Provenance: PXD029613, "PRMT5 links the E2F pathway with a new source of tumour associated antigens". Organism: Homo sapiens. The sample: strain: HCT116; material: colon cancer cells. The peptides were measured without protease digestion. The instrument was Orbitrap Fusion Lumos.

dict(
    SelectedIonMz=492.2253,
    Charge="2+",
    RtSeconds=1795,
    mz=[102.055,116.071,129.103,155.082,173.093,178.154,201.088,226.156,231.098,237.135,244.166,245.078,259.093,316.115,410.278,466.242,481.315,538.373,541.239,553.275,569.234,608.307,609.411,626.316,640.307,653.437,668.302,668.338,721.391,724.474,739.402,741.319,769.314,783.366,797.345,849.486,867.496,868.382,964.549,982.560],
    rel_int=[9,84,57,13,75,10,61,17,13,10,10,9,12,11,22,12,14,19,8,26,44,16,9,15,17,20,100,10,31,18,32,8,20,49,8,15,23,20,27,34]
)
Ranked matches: {"AEDSTQHVP": 0.99}
Formula: C40H62N12O17 | Precursor mass error: +0.5 ppm | Matched intensity: 36% | Bond coverage: 4 of 8 | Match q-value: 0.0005 | Organism: Homo sapiens | Observed mass: 982.436 Da
Identified fragments:
102.06,imm. E
116.07,y1
173.09,a2
201.09,b2
316.12,b3
466.24,int. TQHV
668.34,y6
741.32,a7
769.31,b7
783.37,y7
868.38,b8